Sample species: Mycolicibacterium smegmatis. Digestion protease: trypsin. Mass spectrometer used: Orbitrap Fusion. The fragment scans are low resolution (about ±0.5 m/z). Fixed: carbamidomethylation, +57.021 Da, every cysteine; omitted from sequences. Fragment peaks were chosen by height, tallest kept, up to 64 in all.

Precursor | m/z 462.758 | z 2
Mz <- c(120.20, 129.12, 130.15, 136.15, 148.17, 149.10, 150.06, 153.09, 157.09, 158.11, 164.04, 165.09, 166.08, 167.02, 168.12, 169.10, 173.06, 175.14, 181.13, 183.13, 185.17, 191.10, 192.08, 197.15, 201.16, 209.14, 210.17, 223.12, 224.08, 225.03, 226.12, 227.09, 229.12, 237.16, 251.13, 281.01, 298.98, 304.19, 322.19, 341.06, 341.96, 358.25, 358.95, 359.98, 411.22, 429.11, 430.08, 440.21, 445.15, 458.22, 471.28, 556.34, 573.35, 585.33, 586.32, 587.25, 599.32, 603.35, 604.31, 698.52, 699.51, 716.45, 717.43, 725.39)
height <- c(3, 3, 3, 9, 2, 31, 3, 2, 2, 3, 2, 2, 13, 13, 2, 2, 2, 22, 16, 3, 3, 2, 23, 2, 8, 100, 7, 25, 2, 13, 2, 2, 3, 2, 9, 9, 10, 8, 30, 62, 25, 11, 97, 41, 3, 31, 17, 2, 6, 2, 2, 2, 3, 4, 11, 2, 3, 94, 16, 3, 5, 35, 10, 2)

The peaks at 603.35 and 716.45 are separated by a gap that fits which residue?
Gap of 113.10 observed, consistent with residue mass 113.08 for leucine or isoleucine (L/I).

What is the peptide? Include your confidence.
{"AHLPMSLR": "high, 98%"}

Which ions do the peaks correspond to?
y_1: 175.14
y_5: 603.35
y_6: 716.45
y_6 2+: 358.95
b_2: 209.14
b_3: 322.19
y_1-NH3: 158.11
y_3-NH3: 358.25
y_5-H2O: 585.33
y_5-NH3: 586.32
y_6-H2O: 698.52
b_2-H2O: 191.10
b_2-NH3: 192.08
b_3-H2O: 304.19
a_2: 181.13
y_5-NH3 isotope: 587.25
y_5 isotope: 604.31
y_6 isotope: 717.43